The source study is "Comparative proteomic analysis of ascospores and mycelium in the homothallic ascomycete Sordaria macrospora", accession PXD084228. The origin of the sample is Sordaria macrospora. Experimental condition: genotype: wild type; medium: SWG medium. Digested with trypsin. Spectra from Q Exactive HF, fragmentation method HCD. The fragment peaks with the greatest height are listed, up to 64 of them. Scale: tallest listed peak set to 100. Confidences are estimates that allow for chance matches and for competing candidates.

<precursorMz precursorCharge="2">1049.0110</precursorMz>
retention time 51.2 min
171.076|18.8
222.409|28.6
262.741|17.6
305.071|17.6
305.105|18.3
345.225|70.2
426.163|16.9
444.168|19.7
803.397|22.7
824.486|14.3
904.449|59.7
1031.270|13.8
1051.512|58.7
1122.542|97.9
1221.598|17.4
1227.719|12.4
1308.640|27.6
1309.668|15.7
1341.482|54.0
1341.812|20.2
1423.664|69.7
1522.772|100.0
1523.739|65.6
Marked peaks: 345.225: y3 +GLR; 803.397: y7; 904.449: y8 +T; 1051.512: y9 +F; 1122.542: y10 +A; 1308.640: y12 +SV; 1423.664: y13 +D; 1522.772: y14 +V; 171.076: b2-H2O; 444.168: b5-H2O
Possible sequences:
  STESGIVDSVAFTTNQDGLR	0.90
Calculated monoisotopic mass: 2096.0022 Da
Bond coverage: 8 of 19
Measured neutral mass: 2096.007 Da
Stretches of unproven order: S1-I6, S9-V10, T14-D17, G18-R20